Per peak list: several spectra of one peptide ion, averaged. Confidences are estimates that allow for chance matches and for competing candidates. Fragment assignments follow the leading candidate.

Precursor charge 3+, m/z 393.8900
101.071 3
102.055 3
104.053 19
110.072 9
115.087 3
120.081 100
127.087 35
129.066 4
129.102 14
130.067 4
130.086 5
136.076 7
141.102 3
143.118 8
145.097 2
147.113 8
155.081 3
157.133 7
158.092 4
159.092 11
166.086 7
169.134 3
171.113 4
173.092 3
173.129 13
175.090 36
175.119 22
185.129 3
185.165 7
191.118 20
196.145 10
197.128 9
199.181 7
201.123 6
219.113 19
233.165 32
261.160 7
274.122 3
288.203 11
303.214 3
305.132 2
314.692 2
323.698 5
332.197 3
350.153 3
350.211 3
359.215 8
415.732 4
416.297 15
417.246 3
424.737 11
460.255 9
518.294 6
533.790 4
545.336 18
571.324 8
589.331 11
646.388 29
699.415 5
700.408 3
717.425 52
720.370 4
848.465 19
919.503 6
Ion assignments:
  147.11 y1
  303.21 y2
  416.30 y3
  545.34 y4
  646.39 y5
  323.70 y5++
  717.43 y6
  359.22 y6++
  848.47 y7
  424.74 y7++
  919.50 y8
  460.26 y8++
  533.79 y9++
  261.16 b2
  332.20 b3
  129.10 y1-H2O
  130.09 y1-NH3
  314.69 y5-H2O++
  699.42 y6-H2O
  350.21 y6-H2O++
  415.73 y7-H2O++
  233.17 a2
  145.10 int(AT-CO)
  155.08 int(AT-H2O)
  173.09 int(AT)
  191.12 int(FA-CO)
  219.11 int(FA)
  274.12 int(AMA)
  350.15 int(FAM)
  102.06 immonium E
  104.05 immonium M
  120.08 immonium F
  700.41 y6-H2O isotope
What it could be: {"LFAMATELRK": "almost certain"}
Elemental formula: C53H90N14O14S; Calculated mass: 1178.6482 Da; Explained intensity: 62%; Bonds covered: 9 of 9; Organism: Escherichia coli; Residues the ladder does not order: none

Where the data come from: The sample derives from Escherichia coli. Acquired with HCD fragmentation.